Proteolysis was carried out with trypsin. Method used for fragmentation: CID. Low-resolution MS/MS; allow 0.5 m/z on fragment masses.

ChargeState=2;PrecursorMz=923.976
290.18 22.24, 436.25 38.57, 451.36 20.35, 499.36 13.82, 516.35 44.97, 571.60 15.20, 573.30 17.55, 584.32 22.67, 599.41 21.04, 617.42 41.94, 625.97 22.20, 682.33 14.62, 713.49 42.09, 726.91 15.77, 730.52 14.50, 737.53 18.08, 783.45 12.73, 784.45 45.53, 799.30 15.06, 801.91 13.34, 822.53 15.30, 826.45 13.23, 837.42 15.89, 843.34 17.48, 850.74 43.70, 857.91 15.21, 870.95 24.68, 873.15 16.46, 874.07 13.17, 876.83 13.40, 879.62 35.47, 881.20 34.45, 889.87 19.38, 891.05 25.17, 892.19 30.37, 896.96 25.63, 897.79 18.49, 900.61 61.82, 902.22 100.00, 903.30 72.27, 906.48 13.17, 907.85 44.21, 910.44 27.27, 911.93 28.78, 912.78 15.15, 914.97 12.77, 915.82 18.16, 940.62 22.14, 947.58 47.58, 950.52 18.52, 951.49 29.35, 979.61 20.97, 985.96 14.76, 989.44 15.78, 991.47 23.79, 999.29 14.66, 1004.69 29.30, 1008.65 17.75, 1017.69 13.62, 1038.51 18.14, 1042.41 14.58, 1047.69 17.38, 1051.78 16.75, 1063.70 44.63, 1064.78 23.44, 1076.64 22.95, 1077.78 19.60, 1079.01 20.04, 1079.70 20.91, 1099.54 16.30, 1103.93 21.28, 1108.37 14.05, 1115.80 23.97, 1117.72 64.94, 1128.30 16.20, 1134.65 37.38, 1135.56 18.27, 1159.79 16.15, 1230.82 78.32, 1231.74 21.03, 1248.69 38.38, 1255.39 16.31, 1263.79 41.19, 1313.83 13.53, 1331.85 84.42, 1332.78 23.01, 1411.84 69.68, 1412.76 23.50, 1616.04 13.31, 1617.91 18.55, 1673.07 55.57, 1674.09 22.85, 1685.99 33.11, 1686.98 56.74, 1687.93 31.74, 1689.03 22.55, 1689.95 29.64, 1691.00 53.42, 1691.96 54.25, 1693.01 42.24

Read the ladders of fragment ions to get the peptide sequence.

Precursor neutral mass is 1845.937 Da (m/z 923.976, charge state 2+).

Reading from the C-terminal end, the y series starts at water plus a proton (19.018):
y2 290.18: +271.16 = perhaps D + R (order unknown)
y4 516.35: +226.17 = perhaps E + P, or L/I + L/I (order unknown)
y5 617.42: +101.07 = T
y6 730.52: +113.10 = L/I
y8 900.61: +170.09 = perhaps A + V, or G + L/I (order unknown)
y9 1063.70: +163.09 = Y
y10 1134.65: +70.95 = A
y11 1248.69: +114.04 = N
y12 1411.84: +163.15 = Y
Last y ion to whole peptide (MH+): 435.10 = M with the terminal +304.21

For the b series, read from the N-terminus and start from a proton (1.007):
b1 436.25: +435.24 = M with the terminal +304.21
b2 599.41: +163.16 = Y
b3 713.49: +114.08 = N
b4 784.45: +70.96 = A
b5 947.58: +163.13 = Y
b6 1004.69: +57.11 = G
b7 1117.72: +113.03 = L/I
b8 1230.82: +113.10 = L/I
b9 1331.85: +101.03 = T
b(n) 1673.07: +341.22 = unidentified residues
Final b -> MH+ less water: 155.86 = R

Between the cleavages of b 1673.07 and y 290.18, by the precursor mass: 115.30 = D

So far the sequence reads [TMTpro]-MYNAYGLLT<226.17>DR, with masses in place of the unread parts. Any L could be I.

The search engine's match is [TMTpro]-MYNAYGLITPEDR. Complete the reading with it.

226.17: PE, 226.095 by calculation
Peptide mass: 1845.926 Da (calculated).

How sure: 0.99
Peak assignments: y2 = 290.18; y4 = 516.35; y5 = 617.42; y6 = 730.52; y8 = 900.61; y9 = 1063.70; y10 = 1134.65; y11 = 1248.69; y12 = 1411.84; b1 = 436.25; b2 = 599.41; b3 = 713.49; b4 = 784.45; b5 = 947.58; b6 = 1004.69; b7 = 1117.72; b8 = 1230.82; b9 = 1331.85; b12 = 1673.07; y4-17 = 499.36; b9-18 = 1313.83; prec-18(2+) = 914.97; y9+i = 1064.78; y10+i = 1135.56; b9+i = 1332.78; y12+i = 1412.76; b12+i = 1674.09